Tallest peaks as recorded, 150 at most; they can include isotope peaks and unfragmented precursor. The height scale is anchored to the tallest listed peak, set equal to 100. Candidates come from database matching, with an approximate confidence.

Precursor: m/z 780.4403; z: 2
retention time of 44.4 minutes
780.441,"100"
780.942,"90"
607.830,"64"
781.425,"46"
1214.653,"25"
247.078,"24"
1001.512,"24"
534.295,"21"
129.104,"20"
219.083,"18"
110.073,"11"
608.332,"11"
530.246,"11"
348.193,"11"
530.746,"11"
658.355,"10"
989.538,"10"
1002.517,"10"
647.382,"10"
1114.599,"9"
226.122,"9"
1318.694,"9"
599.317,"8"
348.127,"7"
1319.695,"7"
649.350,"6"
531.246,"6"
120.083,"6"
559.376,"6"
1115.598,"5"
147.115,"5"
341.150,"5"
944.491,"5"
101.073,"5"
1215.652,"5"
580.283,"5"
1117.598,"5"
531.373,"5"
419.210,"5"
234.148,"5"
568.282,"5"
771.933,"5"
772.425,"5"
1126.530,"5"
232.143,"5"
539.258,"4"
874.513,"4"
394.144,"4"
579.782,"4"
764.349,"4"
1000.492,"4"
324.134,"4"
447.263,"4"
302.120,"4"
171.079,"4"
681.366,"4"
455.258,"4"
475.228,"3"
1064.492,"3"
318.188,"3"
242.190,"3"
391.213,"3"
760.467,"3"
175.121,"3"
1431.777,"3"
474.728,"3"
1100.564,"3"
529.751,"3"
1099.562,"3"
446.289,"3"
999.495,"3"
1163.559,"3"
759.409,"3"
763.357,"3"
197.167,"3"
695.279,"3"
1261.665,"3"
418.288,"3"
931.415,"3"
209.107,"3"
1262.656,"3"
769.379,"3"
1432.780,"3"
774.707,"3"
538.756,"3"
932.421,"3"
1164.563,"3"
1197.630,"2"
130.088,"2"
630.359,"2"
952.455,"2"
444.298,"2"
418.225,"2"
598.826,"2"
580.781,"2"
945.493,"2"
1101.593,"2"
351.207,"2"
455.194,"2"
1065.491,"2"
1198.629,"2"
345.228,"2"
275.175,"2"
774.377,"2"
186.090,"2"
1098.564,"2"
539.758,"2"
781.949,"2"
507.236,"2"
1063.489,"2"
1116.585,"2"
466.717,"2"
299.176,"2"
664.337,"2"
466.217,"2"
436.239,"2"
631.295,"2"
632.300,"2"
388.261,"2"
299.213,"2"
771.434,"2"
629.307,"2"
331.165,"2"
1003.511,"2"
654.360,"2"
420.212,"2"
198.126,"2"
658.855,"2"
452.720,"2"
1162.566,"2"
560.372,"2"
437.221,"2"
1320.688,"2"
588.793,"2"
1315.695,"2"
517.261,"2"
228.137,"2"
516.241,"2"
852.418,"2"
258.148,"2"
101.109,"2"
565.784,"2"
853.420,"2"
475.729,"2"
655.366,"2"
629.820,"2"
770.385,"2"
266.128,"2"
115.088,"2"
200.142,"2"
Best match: KLGFIGGQEGEVIGR (99%)
Mods: none
Chemical formula: C69H114N20O21
Theoretical neutral mass: 1558.8467 Da
Precursor error: +12.4 ppm
Matched intensity: 35%
Cleavages seen: 12 of 14
Taxon: Carnobacterium maltaromaticum
Measured neutral mass: 1558.866 Da
Identified fragments:
- 175.12: y1
- 232.14: y2
- 345.23: y3
- 444.30: y4
- 630.36: y6
- 759.41: y7
- 944.49: y9
- 1001.51: y10
- 1114.60: y11
- 1261.67: y12
- 1318.69: y13
- 1431.78: y14
- 242.19: b2
- 299.21: b3
- 1116.59: b11
- 1098.56: b11-H2O
- 1099.56: b11-NH3
- 1197.63: b12-H2O
- 101.11: a1
- 771.43: precursor-H2O++
- 771.93: precursor-NH3++
- 780.44: precursor++
- 101.07: imm Q
- 120.08: imm F
- 780.94: precursor++ 13C
- 945.49: y9 13C
- 1002.52: y10 13C
- 1100.56: b11-NH3 13C
- 1115.60: y11 13C
- 1198.63: b12-H2O 13C
- 1319.70: y13 13C
- 1320.69: y13 13C2
- 1432.78: y14 13C
Likely also present: DMTPQDNLISVNSK (2+), giving y1 147.12, y2 234.15, b2 247.08, b3 348.13, y3 348.19, y4 447.26, y5 534.30, y6 647.38, y7 760.47, y8 874.51, y9 989.54, y10 1117.60, y11 1214.65, y12 1315.70

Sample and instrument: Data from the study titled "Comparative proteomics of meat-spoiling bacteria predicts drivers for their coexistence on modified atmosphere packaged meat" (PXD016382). Conditions of this sample: material: bacterial cells; medium: meat simulation medium; time: exponential growth phase. For digestion, trypsin was used. Mass spectrometer: Q Exactive HF-X. Fragmentation method: HCD.